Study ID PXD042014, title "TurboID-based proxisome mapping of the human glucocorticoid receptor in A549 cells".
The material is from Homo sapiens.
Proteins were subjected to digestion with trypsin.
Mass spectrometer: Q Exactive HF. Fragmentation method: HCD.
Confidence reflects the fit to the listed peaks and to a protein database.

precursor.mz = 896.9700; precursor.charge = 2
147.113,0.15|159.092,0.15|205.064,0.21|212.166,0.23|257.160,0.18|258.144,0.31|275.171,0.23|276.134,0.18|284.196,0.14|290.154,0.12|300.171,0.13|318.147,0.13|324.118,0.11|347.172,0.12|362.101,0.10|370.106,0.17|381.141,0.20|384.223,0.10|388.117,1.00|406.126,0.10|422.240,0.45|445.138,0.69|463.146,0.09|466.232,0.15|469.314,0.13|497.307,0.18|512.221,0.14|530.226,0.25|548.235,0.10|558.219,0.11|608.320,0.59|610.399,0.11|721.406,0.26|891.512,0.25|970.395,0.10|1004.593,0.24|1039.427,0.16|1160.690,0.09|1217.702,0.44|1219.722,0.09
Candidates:
* EEM[+15.9949]GIGGVLGLLWFQK (0.99)
Modifications: oxidation on M3
Mass error: +1.4 ppm
Share of listed intensity explained: 70%
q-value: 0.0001
Source protein: ATP-citrate synthase (ACLY, P53396)
Residues: 865-880
Organism: Homo sapiens
Stretches of unproven order: E1-M3, G7-V8, G10-L11
Fragment ions:
m/z 147.11: y1
m/z 159.09: W immonium
m/z 205.06: int. M[+15.9949]G
m/z 257.16: y2-H2O
m/z 258.14: y2-NH3
m/z 275.17: y2
m/z 276.13: int. FQ
m/z 284.20: int. LGL
m/z 300.17: int. LW
m/z 318.15: int. M[+15.9949]GI
m/z 388.12: b3-H2O
m/z 406.13: b3
m/z 422.24: y3
m/z 445.14: b4-H2O
m/z 463.15: b4
m/z 558.22: b5-H2O
m/z 608.32: y4
m/z 721.41: y5
m/z 891.51: y7
m/z 1004.59: y8
m/z 1160.69: y10
m/z 1217.70: y11